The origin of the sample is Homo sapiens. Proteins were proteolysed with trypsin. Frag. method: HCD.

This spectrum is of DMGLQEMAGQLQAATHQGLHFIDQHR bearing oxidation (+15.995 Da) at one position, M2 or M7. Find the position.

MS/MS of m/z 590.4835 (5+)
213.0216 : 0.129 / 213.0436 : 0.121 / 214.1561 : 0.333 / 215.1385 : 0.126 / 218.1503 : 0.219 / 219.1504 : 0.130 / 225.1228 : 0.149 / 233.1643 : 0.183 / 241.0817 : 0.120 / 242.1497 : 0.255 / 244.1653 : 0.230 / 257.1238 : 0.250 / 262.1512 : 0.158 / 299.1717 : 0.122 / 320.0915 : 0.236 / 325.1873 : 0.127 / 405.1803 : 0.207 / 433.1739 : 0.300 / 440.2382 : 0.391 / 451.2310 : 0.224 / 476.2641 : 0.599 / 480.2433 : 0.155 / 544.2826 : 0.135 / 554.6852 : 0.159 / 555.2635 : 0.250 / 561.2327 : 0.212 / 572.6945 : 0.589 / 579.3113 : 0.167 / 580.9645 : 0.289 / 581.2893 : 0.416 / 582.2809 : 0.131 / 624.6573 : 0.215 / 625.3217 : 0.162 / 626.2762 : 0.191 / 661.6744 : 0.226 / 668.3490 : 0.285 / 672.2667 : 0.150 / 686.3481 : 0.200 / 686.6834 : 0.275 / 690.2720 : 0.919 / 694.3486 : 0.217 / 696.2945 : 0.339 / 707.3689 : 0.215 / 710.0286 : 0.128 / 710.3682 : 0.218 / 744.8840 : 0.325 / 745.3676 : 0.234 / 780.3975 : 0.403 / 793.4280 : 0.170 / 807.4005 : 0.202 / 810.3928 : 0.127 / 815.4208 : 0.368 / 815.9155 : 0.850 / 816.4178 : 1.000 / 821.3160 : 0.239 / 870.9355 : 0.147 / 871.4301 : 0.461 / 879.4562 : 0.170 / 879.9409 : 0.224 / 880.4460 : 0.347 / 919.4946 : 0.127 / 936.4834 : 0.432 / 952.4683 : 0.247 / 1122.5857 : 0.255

The residue carrying it is M2: DM[Oxidation]GLQEMAGQLQAATHQGLHFIDQHR. M2 fits b3 at 320.0915, b4 at 433.1739 and b6 at 690.2720; the alternative, M7, fails to.

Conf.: 0.99
Interpreted peaks: y14^2 isotope 816.4178, b6 690.2720, y14^2 815.9155, y15-NH3^2 871.4301, y16^2 936.4834, y13^2 780.3975, y3 440.2382, y6 815.4208, y15^2 isotope 880.4460, LQ-CO internal 214.1561, y12^2 744.8840, b4 433.1739, y5 668.3490, y18^3 isotope 686.6834, y9 1122.5857, LQ internal 242.1497, y4 555.2635, AGQ internal 257.1238, y7 952.4683, b7 821.3160, b3 320.0915, y15^2 879.9409, y19^3 isotope 710.3682, y11^2 694.3486, y16^3 624.6573, b5 561.2327, a4 405.1803, y14-NH3^2 807.4005, y18^3 686.3481, b6-CH4SO 626.2762, b6-H2O 672.2667, y15-H2O^2 870.9355, y14^3 544.2826, y19^3 710.0286, GLQ internal 299.1717